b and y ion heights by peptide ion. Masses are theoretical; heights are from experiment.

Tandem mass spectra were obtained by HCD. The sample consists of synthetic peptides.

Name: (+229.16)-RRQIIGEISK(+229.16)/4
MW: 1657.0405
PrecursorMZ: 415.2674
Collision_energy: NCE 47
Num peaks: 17
193.639 1 b1²⁺
224.149 12 b3³⁺
232.158 1 y2²⁺
261.843 4 b4³⁺
271.690 12 b2²⁺
318.545 2 b6³⁺
335.719 22 b3²⁺
353.221 1 y4²⁺
361.559 1 b7³⁺
376.276 65 y1
386.271 6 b1
392.261 10 b4²⁺
448.803 8 b5²⁺
463.308 100 y2
477.314 11 b6²⁺
541.835 7 b7²⁺
576.392 4 y3

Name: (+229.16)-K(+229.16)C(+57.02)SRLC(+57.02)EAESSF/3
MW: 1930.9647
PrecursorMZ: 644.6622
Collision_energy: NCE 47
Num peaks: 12
166.086 100 y1
253.118 25 y2
294.218 4 b1²⁺
374.233 5 b2²⁺
417.749 5 b3²⁺
495.800 8 b4²⁺
552.342 6 b5²⁺
587.428 4 b1
632.357 5 b6²⁺
696.878 15 b7²⁺
732.397 7 b8²⁺
796.918 3 b9²⁺

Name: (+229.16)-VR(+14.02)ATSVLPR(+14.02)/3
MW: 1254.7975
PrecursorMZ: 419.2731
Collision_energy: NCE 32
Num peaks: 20
143.597 4 y2²⁺
189.135 74 y1
200.139 5 y3²⁺
250.181 34 b2²⁺
285.700 23 b3²⁺
286.187 80 y2
329.239 22 b1
336.224 10 b4²⁺
379.740 24 b5²⁺
399.271 86 y3
429.274 77 b6²⁺
485.816 100 b7²⁺
498.340 48 y4
534.342 5 b8²⁺
585.372 71 y5
686.420 28 y6
757.457 17 y7
758.472 21 b5
857.541 24 b6
970.625 10 b7

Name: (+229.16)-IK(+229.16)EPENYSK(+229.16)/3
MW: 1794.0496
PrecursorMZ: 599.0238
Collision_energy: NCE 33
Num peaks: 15
343.254 10 b1
350.760 10 b2²⁺
376.276 11 y1
415.281 100 b3²⁺
463.308 28 y2
528.329 55 b5²⁺
585.350 45 b6²⁺
626.371 20 y3
666.882 20 b7²⁺
710.398 9 b8²⁺
726.909 30 y8²⁺
740.414 44 y4
829.555 9 b3
966.509 49 y6
1095.552 7 y7

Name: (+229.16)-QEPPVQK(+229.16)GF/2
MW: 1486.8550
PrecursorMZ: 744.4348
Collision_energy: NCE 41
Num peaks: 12
166.086 4 y1
358.229 71 b1
487.271 74 b2
580.366 29 y3
584.324 23 b3
708.424 29 y4
780.445 11 b5
807.493 9 y5
904.545 44 y6
908.504 12 b6
1001.598 100 y7
1130.641 10 y8

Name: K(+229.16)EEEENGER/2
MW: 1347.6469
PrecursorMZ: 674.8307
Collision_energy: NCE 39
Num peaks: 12
175.119 100 y1
361.183 15 y3
475.226 47 y4
487.308 34 b2
604.269 26 y5
616.350 32 b3
733.311 26 y6
745.393 36 b4
862.354 20 y7
874.436 26 b5
988.478 15 b6
1045.500 14 b7

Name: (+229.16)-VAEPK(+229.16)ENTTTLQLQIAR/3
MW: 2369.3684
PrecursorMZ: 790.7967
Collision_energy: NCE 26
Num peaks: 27
175.119 38 y1
329.239 38 b1
400.276 23 b2
487.299 8 y4
492.318 8 b5²⁺
529.318 62 b3
556.839 23 b6²⁺
600.383 15 y5
613.861 23 b7²⁺
664.385 15 b8²⁺
714.909 15 b9²⁺
728.441 8 y6
765.432 23 b10²⁺
821.974 15 b11²⁺
841.525 8 y7
886.004 46 b12²⁺
921.536 100 y14²⁺
942.573 31 y8
986.057 15 y15²⁺
1006.575 23 b14²⁺
1021.576 54 y16²⁺
1043.621 15 y9
1063.117 8 b15²⁺
1098.636 23 b16²⁺
1144.668 15 y10
1258.711 23 y11
1387.754 8 y12